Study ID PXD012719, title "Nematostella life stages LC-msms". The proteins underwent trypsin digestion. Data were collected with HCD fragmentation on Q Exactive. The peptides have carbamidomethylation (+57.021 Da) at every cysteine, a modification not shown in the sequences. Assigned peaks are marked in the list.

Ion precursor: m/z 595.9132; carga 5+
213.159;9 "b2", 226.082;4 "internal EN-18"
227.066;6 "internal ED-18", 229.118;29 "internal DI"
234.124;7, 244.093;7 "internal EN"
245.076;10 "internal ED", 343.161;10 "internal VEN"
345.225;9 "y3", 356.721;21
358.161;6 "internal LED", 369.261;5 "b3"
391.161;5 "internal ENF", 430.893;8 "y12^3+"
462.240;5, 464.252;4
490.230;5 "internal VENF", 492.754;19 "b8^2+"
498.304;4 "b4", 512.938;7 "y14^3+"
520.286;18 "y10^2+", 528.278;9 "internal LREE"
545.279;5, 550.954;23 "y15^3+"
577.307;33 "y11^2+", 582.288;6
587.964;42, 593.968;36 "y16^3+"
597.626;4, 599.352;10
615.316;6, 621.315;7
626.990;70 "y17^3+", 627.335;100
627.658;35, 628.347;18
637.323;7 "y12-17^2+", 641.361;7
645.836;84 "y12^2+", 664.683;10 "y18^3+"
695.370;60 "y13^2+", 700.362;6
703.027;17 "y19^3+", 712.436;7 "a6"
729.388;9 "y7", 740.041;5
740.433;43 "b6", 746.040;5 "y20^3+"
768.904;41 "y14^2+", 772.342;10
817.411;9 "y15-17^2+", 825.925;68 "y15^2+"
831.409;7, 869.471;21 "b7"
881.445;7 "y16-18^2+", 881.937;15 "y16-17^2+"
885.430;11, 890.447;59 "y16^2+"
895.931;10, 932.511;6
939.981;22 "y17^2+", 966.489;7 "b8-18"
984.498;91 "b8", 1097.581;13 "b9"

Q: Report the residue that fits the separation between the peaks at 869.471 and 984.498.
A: The spacing of 115.027 matches aspartate (D), whose residue mass is 115.027.

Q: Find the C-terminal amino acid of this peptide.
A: Arginine [R].

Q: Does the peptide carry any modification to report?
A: None.

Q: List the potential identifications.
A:
- VLREELEDIVENFVHNGPRPASEGIR, probability 99%

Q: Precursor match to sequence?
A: The expected m/z is 595.9125, making the error +1.2 ppm.

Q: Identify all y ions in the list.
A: y3, y7, y10, y11, y12, y13, y14, y15, y16, y17, y18, y19 and y20.

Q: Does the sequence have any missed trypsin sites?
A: 1 in total, after R3.

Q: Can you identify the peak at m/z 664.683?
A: The signal at m/z 664.683 corresponds to y18^3+, namely the last 18 residues (IVENFVHNGPRPASEGIR), charge 3+.